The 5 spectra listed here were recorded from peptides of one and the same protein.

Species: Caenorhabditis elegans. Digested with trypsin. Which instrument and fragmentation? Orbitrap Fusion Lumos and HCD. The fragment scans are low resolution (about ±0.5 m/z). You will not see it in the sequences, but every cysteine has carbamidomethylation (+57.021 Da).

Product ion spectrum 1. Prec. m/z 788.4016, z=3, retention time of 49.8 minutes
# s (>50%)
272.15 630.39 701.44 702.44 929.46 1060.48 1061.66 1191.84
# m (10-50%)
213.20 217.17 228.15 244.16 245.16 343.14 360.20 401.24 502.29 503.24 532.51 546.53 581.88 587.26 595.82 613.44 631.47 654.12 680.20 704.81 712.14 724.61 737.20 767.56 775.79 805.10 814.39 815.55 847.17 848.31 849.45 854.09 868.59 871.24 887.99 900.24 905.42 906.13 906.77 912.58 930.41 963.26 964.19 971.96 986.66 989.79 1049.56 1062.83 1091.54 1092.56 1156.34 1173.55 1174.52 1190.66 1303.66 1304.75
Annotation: 272.15: y2 +PR; 401.24: y3 +E; 502.29: y4 +T; 630.39: y5 +Q; 814.39: y7 +IA; 929.46: y8 +D; 1060.48: y9 +M; 1173.55: y10 +I; 228.15: b2 +VK; 848.31: b7; 905.42: b8 +G; 1091.54: b9 +W; 546.53: b9++; 1190.66: b10 +V; 595.82: b10++; 1303.66: b11 +I; 701.44: y6 or b6; 503.24: y4 isotope; 631.47: y5 isotope; 815.55: y7 isotope; 930.41: y8 isotope; 1061.66: y9 isotope; 1092.56: b9 isotope; 1174.52: y10 isotope
Putative peptide: VKMINDFGWVIMDIAQTEPR
Reliability: 0.99

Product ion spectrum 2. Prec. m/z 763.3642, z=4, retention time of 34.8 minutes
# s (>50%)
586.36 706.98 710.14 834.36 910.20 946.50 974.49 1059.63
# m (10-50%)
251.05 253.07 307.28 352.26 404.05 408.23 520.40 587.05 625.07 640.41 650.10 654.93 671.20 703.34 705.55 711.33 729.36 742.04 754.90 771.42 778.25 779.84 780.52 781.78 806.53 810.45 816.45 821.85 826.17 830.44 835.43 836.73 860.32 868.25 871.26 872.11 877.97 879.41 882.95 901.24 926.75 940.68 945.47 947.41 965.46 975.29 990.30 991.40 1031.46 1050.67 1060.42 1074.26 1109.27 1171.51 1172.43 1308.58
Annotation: 307.28: y2 +CK; 408.23: y3 +T; 729.36: y6 +GTY; 830.44: y7 +T; 945.47: y8 +D; 1074.26: y9 +E; 1171.51: y10 +P; 1308.58: y11 +H; 654.93: y11++; 779.84: y13++ +HI; 520.40: y13+++; 836.73: y14++ +L; 910.20: y15++ +F; 974.49: y16++ +E; 650.10: y16+++; 1031.46: y17++ +L; 1059.63: y18++ +G; 706.98: y18+++; 1109.27: y19++ +V; 946.50: y24+++; 352.26: b3 +TIH; 671.20: b6 +DFG; 834.36: b7 +Y; 990.30: b9 +VG; 872.11: b15++; 940.68: b16++ +H; 1050.67: y18-H2O++; 816.45: b7-H2O; 586.36: y10++ or a5; 806.53: b14-H2O++ or a7; 835.43: b7 isotope; 991.40: b9 isotope; 1172.43: y10 isotope
Putative peptide: TIHDFGYVGLEFLHIHPEDTGTYTCK
Reliability: 0.99

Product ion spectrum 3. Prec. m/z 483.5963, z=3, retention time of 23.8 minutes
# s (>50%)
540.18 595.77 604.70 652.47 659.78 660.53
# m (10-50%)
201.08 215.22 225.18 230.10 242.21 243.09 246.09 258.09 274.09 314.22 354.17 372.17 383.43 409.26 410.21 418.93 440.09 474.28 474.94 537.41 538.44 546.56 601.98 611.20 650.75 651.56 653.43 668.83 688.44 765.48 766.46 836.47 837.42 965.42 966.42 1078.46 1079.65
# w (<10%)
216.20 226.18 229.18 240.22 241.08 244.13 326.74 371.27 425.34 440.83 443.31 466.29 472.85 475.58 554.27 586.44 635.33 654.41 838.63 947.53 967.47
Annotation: 246.09: y2 +AR; 409.26: y3 +Y; 537.41: y4 +K; 652.47: y5 +D; 326.74: y5++; 765.48: y6 +I; 383.43: y6++; 836.47: y7 +A; 418.93: y7++; 965.42: y8 +E; 540.18: y9++ +L; 604.70: y10++ +E; 668.83: y11++ +Q; 242.21: b2 +IQ; 371.27: b3 +E; 229.18: y2-NH3; 635.33: y5-NH3; 947.53: y8-H2O; 474.28: y8-H2O++; 225.18: b2-NH3; 354.17: b3-NH3; 466.29: b4-H2O; 653.43: y5 isotope; 766.46: y6 isotope
Putative peptide: IQELEAIDKYAR
Reliability: 0.99

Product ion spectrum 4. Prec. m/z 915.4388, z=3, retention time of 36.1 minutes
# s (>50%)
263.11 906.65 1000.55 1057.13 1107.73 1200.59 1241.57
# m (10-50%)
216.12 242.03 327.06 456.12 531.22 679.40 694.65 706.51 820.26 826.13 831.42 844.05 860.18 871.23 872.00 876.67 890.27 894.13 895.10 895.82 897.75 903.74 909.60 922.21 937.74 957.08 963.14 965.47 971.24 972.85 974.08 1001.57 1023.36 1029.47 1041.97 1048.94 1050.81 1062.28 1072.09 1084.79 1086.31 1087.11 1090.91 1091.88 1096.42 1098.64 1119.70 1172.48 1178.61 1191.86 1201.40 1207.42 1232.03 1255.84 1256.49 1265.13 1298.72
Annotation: 679.40: y5; 1023.36: y8 +NDD; 1298.72: y10 +FQ; 706.51: y11++ +I; 871.23: y14++ +TLD; 906.65: y15++ +A; 957.08: y16++ +T; 1000.55: y17++ +S; 1057.13: y18++ +I; 1107.73: y19++ +T; 1172.48: y20++ +E; 1200.59: y21++ +G; 1265.13: y22++ +E; 844.05: y22+++; 216.12: b2 +NT; 531.22: b5 +EGE; 327.06: b3-H2O
Putative peptide: NTEGETISTATLDIFQNDDFRQTK
Reliability: 0.99

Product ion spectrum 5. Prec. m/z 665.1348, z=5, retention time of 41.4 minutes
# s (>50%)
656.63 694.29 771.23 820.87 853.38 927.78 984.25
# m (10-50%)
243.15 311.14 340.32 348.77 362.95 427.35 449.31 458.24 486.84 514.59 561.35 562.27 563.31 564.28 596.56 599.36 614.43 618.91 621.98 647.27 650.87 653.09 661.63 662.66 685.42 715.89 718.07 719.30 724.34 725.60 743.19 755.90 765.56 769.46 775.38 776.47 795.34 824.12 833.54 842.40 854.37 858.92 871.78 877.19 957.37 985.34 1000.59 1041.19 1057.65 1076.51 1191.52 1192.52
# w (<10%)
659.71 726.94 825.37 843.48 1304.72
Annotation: 599.36: y4; 842.40: y7 +SGV; 957.37: y8 +D; 1191.52: y10 +PH; 596.56: y10++; 1304.72: y11 +L; 820.87: y14++ +VHV; 877.19: y15++ +I; 927.78: y16++ +T; 618.91: y16+++; 984.25: y17++ +L; 656.63: y17+++; 694.29: y18+++ +I; 755.90: y20+++ +NA; 561.35: b4; 724.34: b5 +Y; 362.95: b5++; 853.38: b6 +E; 427.35: b6++; 621.98: b10++; 825.37: y7-NH3 or a6; 1000.59: b17-H2O++ or b7; 1076.51: y19++ or y9-H2O; 661.63: precursor-H2O^5; 562.27: b4 isotope; 843.48: y7 isotope; 854.37: b6 isotope; 1192.52: y10 isotope
Putative peptide: FRQEYEFGNAILTIVHVLPHDSGVYTCR
Reliability: 0.99

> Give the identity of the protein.
Kettin homolog (ketn-1, V6CLP5).